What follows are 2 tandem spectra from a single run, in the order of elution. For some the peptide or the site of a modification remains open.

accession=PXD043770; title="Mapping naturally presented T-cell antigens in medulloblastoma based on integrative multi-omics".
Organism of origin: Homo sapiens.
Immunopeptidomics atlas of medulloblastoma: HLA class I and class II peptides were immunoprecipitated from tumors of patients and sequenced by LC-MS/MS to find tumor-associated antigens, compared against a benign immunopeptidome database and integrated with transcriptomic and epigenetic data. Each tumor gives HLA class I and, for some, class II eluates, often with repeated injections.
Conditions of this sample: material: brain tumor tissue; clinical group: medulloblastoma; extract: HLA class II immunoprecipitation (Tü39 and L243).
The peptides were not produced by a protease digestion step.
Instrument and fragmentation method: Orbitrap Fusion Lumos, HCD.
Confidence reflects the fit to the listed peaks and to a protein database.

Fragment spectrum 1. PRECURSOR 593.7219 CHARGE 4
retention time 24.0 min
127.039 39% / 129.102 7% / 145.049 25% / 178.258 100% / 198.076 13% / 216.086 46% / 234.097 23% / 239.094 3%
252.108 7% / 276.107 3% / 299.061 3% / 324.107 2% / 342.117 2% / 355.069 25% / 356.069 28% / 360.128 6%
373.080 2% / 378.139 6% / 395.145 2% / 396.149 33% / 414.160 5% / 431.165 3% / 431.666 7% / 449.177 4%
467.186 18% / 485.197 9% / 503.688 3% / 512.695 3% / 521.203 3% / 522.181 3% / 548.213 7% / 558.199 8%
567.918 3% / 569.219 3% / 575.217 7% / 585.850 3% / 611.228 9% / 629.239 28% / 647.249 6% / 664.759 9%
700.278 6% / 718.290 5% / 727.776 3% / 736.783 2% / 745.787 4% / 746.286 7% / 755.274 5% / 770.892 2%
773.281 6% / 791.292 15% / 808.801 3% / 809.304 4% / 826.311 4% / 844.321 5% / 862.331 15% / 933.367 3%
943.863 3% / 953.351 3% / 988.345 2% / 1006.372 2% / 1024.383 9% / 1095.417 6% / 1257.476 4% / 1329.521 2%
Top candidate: none found
Observed mass: 2370.858 Da

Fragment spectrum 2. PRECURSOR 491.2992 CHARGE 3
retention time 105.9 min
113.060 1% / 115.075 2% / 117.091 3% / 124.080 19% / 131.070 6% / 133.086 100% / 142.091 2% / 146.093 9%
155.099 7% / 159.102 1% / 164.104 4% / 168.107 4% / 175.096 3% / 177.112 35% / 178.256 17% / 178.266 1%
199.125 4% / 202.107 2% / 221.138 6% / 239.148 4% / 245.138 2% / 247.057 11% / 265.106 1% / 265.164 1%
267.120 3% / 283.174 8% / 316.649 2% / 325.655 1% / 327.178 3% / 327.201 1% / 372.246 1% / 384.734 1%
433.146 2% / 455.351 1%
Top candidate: unassigned
Observed mass: 1470.876 Da